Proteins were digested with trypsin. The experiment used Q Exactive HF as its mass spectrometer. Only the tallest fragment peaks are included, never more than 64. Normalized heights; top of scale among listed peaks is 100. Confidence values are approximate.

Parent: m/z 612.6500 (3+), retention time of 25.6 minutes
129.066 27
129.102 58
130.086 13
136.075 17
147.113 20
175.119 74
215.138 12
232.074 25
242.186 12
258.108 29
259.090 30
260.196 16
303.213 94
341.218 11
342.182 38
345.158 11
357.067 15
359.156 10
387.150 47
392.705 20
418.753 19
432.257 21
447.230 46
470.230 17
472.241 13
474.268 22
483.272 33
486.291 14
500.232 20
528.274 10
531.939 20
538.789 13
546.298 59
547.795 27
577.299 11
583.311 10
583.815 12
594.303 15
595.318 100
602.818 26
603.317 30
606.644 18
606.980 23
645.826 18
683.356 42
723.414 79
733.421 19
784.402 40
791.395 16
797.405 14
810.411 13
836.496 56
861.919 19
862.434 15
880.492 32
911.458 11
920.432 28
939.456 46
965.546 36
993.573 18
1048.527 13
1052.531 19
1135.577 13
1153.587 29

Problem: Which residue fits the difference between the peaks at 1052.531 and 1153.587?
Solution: The distance between the peaks is 101.056, which fits the residue mass of threonine (T), 101.048.

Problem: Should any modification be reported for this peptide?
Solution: Modifications to report: none.

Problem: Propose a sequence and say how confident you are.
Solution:
1. IEERPANELTHVNGTR, confident

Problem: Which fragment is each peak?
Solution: 175.119 y1 | 215.138 a2 | 342.182 y6^2 | 392.705 y7^2 | 447.230 y4 | 470.230 b8^2 | 528.274 b4 | 531.939 y14^3 | 546.298 y5 | 577.299 b10^2 | 606.644 precursor-H2O^3 | 606.980 precursor-NH3^3 | 645.826 b11^2 | 683.356 y6 | 784.402 y7 | 797.405 y14^2 | 810.411 b7 | 861.919 y15^2 | 911.458 a8 | 939.456 b8 | 1052.531 b9 | 1135.577 b10-H2O | 1153.587 b10
Further peaks fit a co-eluting peptide: AC[+57.0215]IFAATGASKK, 2+, precursor 612.82. Ions: 147.113 y1 | 232.074 b2 | 345.158 b3 | 733.421 y8 | 880.492 y9 | 993.573 y10